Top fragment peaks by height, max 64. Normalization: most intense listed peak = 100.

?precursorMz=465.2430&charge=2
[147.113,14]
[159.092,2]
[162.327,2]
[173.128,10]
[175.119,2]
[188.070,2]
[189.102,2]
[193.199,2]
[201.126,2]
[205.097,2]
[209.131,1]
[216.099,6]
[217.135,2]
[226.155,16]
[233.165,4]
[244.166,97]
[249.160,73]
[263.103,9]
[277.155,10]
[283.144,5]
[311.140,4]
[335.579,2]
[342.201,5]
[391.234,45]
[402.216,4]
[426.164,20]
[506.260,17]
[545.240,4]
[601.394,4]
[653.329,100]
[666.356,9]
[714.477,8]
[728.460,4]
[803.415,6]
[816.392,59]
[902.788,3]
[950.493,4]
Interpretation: LYFDFPK
Posterior probability: 0.99
Elemental formula: C48H64N8O11
Mass error: +2.1 ppm
Bond coverage: 6 of 6
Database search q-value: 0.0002
Observed mass: 928.471 Da
Peak annotations: 653.329 = y(5); 244.166 = y(2); 249.160 = a(2); 816.392 = y(6); 391.234 = y(3); 426.164 = YFD internal; 506.260 = y(4); 226.155 = y(2)-18; 147.113 = y(1); 277.155 = b(2); 263.103 = FD internal; 283.144 = YF-28 internal; 311.140 = YF internal

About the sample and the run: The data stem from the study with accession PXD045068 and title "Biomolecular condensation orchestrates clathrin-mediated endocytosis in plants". Material from Arabidopsis thaliana was analysed. Sample details: strain: PSB-D; material: cell suspension culture. Digestion: trypsin. Mass spectrometer: Q Exactive.